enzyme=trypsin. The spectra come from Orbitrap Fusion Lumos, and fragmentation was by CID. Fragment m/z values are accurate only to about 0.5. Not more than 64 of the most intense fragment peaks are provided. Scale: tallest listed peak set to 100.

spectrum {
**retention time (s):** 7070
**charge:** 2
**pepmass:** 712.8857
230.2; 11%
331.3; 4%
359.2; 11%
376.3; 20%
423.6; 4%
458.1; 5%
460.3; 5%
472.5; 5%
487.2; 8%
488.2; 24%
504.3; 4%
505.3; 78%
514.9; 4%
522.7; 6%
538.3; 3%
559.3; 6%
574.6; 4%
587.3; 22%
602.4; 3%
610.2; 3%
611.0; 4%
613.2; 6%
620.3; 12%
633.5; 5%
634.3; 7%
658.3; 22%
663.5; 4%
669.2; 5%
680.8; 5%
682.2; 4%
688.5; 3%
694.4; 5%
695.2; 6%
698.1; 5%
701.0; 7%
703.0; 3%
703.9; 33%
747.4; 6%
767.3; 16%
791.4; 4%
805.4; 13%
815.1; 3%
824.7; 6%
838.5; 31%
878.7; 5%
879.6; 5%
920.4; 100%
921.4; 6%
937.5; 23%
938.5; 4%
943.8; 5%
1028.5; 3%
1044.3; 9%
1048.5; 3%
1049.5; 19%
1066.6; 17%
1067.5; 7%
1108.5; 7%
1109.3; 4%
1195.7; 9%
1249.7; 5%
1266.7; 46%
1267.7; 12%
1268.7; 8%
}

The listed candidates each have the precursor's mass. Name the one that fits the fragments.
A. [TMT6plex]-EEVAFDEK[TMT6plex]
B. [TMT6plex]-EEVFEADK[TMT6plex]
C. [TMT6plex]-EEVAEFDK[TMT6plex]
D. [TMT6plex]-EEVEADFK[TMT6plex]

The peptide is [TMT6plex]-EEVAFDEK[TMT6plex] (A).

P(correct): 99%
Fragment matches: 331.3 a1; 359.2 b1; 376.3 y1; 460.3 a2; 487.2 y2-18; 488.2 b2; 505.3 y2; 559.3 a3; 587.3 b3; 602.4 y3-18; 620.3 y3; 658.3 b4; 703.9 precursor-18^2+; 767.3 y4; 805.4 b5; 838.5 y5; 920.4 b6; 921.4 b6 isotope; 937.5 y6; 938.5 y6 isotope; 1048.5 y7-18; 1049.5 b7; 1066.6 y7; 1067.5 y7 isotope